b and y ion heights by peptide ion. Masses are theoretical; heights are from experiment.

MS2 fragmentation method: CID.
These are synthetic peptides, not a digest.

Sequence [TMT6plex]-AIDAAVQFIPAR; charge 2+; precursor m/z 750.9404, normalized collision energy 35
301.207 170 b1
343.209 120 y3
414.291 120 b2
415.748 20 y7(2+)
456.293 50 y4
529.318 849 b3
600.355 130 b4
600.840 20 y11(2+)
603.361 70 y5
671.393 310 b5
731.420 110 y6
770.461 160 b6
830.488 110 y7
898.520 190 b7
901.525 120 y8
972.562 999 y9
1045.588 220 b8
1087.589 290 y10
1158.672 220 b9
1200.674 210 y11
1326.762 40 b11

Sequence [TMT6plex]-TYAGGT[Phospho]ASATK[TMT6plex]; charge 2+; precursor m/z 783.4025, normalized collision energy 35
331.218 80 b1
376.276 240 y1
444.225 10 y6(2+)
472.736 20 y7(2+)
477.323 130 y2
494.281 150 b2
501.247 10 y8(2+)
536.766 30 y9(2+)
548.361 160 y3
565.318 210 b3
618.297 40 y10(2+)
622.340 90 b4
635.393 200 y4
679.361 170 b5
706.430 999 y5
860.375 50 b6
887.444 20 y6
931.412 30 b7
944.465 20 y7
1001.487 160 y8
1018.444 20 b8
1072.524 130 y9
1089.482 40 b9
1190.529 20 b10
1235.587 40 y10

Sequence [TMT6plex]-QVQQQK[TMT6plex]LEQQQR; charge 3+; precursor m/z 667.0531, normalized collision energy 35
303.178 100 y2
344.672 40 y5(2+)
358.229 330 b1
401.214 20 y6(2+)
431.236 80 y3
457.297 230 b2
559.295 589 y4
579.843 240 y7(2+)
585.356 320 b3
599.869 919 b6(2+)
643.873 220 y8(2+)
656.411 470 b7(2+)
688.337 220 y5
707.902 240 y9(2+)
713.414 140 b4
720.932 999 b8(2+)
771.931 460 y10(2+)
784.962 509 b9(2+)
801.421 210 y6
821.465 699 y11(2+)
841.473 130 b5
848.991 529 b10(2+)
913.020 749 b11(2+)
1158.679 70 y7
1286.738 20 y8

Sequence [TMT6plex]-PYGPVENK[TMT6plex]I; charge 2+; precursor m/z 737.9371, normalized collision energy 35
489.360 156 y2
490.286 484 b2
493.298 16 y7(2+)
547.308 500 b3
574.829 31 y8(2+)
603.403 484 y3
644.361 78 b4
672.390 999 b8(2+)
732.445 62 y4
743.429 78 b5
831.514 47 y5
872.472 421 b6
928.567 656 y6
985.588 749 y7
986.514 343 b7
1148.651 172 y8

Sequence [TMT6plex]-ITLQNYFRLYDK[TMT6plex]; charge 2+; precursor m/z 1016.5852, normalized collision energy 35
343.254 50 b1
376.276 400 y1
444.302 50 b2
491.303 40 y2
557.386 50 b3
633.364 40 b8(2+)
654.366 40 y3
674.367 10 y8(2+)
685.445 60 b4
689.906 30 b9(2+)
738.396 10 y9(2+)
767.450 70 y4
771.438 60 b10(2+)
794.938 30 y10(2+)
799.488 70 b5
828.951 999 b11(2+)
845.462 70 y11(2+)
923.551 50 y5
962.551 80 b6
1070.620 40 y6
1109.619 40 b7
1233.683 40 y7
1265.720 60 b8
1347.726 50 y8
1378.804 20 b9
1475.784 40 y9
1541.868 40 b10
1588.869 40 y10
1656.895 639 b11
1689.916 80 y11